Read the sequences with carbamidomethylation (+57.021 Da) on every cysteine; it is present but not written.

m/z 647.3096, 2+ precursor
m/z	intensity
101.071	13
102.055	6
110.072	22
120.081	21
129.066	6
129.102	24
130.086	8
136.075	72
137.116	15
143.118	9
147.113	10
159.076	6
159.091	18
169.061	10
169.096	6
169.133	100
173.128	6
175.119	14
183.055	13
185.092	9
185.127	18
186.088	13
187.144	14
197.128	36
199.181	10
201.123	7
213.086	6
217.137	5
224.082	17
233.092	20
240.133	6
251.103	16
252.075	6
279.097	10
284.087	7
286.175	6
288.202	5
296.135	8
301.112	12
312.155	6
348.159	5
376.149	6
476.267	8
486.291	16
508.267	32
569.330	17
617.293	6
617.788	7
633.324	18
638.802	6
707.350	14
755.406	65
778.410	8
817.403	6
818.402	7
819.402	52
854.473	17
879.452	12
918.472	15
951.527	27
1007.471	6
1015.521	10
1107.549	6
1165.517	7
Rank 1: YDPVWM[Oxidation]TVTR[Label:13C(6)15N(4)] 0.98
Mass error: -4.0 ppm
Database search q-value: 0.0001
Source protein: DNA repair protein complementing XP-C cells (XPC, Q01831)
Neutral mass: 1292.605 Da
Residues the ladder does not order: Y1-D2, T7-V8
Peak labels: y(1) = 185.127; y(2) = 286.175; y(4) = 486.291; y(5) = 633.324; y(6) = 819.402; y(7) = 918.472; y(8) = 1015.521; y(8)^2+ = 508.267; b(2) = 279.097; b(3) = 376.149; y(5)-CH4SO = 569.330; y(6)-CH4SO = 755.406; y(7)-CH4SO = 854.473; y(8)-CH4SO = 951.527; y(8)-CH4SO^2+ = 476.267; a(2) = 251.103; a(3) = 348.159; precursor-NH3^2+ = 638.802; int(DPV) = 312.155; Y immonium = 136.075; W immonium = 159.091

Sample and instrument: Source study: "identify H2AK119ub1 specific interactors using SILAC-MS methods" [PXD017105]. Species sampled: Homo sapiens. Sample conditions: strain: HEK293T; material: nuclear extract pull-down; extract: mononucleosome pull-down, in-gel digest; bait: H2AK119ub1 mononucleosome and unmodified H2A mononucleosome mixed. For digestion, trypsin was used. Fragment spectra were generated by HCD and measured on Q Exactive.